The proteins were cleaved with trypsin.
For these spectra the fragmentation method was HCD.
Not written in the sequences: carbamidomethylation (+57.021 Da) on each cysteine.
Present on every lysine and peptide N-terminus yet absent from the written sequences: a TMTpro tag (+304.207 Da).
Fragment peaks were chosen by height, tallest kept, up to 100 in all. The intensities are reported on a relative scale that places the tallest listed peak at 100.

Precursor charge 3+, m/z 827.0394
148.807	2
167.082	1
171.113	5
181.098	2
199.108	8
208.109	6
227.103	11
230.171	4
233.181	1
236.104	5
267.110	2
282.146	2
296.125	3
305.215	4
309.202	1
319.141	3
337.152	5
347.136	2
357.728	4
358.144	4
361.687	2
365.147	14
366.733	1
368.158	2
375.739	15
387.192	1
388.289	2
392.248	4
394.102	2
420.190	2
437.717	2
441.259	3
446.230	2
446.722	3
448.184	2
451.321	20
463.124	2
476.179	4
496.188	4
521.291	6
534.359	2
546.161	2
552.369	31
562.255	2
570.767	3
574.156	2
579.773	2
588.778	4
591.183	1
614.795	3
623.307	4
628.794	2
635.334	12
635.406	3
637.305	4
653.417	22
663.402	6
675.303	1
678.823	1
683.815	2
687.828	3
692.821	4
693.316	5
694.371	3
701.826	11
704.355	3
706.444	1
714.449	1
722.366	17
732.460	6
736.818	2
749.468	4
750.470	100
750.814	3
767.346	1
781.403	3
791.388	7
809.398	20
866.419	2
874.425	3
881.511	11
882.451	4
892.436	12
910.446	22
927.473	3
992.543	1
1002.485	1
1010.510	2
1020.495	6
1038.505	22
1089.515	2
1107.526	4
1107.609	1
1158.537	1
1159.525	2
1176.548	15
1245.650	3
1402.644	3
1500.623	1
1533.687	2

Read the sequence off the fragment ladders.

A neutral mass of 2478.096 Da follows from the precursor at m/z 827.0394 with charge 3+.

y fragments, read from the C-terminus, starting with one water and one proton (19.018):
y1 451.321: +432.303 = K(+304.21)
y2 552.369: +101.048 = T
y3 653.417: +101.048 = T
y4 750.470: +97.053 = P
y5 881.511: +131.041 = M
y7 1107.609: +226.098 = a gap that may be E + P (this step gives no order)
Subtract the last y ion from the whole peptide (MH+): 1371.49 = an unresolved gap

The b series is read from the N-terminus and starts from a proton (1.007):
b1 392.248: +391.241 = S with the terminal +304.21
b2 521.291: +129.043 = E
b3 635.334: +114.043 = N
b4 722.366: +87.032 = S
b5 809.398: +87.032 = S
b6 910.446: +101.048 = T
b7 1038.505: +128.059 = Q

The complement of y 1107.609 lies 334.00 from b 1038.505: an unresolved gap

These steps get as far as SENSSTQ[334.00][226.098]MPTTK, leaving the gaps open.

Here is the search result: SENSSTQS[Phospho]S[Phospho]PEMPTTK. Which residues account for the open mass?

The gap of 334.00 is S[Phospho]S[Phospho], calculated 333.997.
The gap of 226.098 is PE, calculated 226.095.
The whole peptide comes to 2478.088 Da, against 2478.096 measured.

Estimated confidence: 0.98
What each peak is:
mz,ion
171.113,int. PT-CO
181.098,int. PT-H2O
199.108,int. PT
227.103,int. PE
305.215,cleaved tag
358.144,int. PEM
366.733,y(4)-H2O++
375.739,y(4)++
392.248,b(1)
394.102,int. S[Phospho]PE
441.259,y(5)++
451.321,y(1)
521.291,b(2)
534.359,y(2)-H2O
552.369,y(2)
635.334,b(3)
635.406,y(3)-H2O
653.417,y(3)
694.371,a(4)
704.355,b(4)-H2O
722.366,b(4)
732.460,y(4)-H2O
750.470,y(4)
781.403,a(5)
791.388,b(5)-H2O
809.398,b(5)
881.511,y(5)
882.451,a(6)
892.436,b(6)-H2O
910.446,b(6)
992.543,y(6)-H2O
1010.510,a(7)
1020.495,b(7)-H2O
1038.505,b(7)
1107.526,b(8)-H3PO4
1107.609,y(7)
1500.623,b(11)-H3PO4